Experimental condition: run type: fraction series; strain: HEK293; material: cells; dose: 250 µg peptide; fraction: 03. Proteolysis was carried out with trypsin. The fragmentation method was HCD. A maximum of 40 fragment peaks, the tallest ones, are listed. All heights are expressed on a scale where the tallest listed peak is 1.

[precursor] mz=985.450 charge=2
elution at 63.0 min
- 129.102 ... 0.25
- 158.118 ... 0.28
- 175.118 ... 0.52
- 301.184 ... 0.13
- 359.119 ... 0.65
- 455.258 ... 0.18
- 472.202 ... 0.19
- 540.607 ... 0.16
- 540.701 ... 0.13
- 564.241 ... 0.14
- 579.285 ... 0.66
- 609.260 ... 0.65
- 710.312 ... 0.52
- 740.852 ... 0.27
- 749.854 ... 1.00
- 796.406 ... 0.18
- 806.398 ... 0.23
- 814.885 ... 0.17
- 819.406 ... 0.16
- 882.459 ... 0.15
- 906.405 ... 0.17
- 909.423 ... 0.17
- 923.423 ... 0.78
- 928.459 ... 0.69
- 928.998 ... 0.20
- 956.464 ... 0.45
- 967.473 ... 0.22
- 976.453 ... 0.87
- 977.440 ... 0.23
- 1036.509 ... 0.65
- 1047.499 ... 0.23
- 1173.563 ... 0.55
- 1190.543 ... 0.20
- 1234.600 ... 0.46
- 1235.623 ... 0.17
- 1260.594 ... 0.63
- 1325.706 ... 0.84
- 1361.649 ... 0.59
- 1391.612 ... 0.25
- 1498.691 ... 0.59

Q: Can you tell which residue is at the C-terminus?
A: Arginine, written R.

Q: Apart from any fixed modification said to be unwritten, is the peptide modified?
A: No, none.

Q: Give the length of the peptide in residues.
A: 16 residues long.

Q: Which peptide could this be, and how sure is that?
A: DENIHTSHITQDEFQR (near certain)

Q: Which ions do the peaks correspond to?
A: 749.85 (y12 2+); 976.45 (precursor-H2O 2+); 923.42 (y7); 579.29 (y4); 359.12 (b3); 1036.51 (y8); 609.26 (b5); 1260.59 (y10); 1498.69 (y12); 1361.65 (y11); 1173.56 (y9); 710.31 (b6); 175.12 (y1); 740.85 (y12-H2O 2+); 1391.61 (b12); 1047.50 (b9); 806.40 (y13 2+); 472.20 (b4); 906.41 (y7-NH3)

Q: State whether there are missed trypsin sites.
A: No missed cleavages.

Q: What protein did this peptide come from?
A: Centromere protein C (CENPC, Q03188), residues 441 to 456.

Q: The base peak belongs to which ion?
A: The ion y12 2+ accounts for m/z 749.854: the last 12 residues (HTSHITQDEFQR), charge 2+.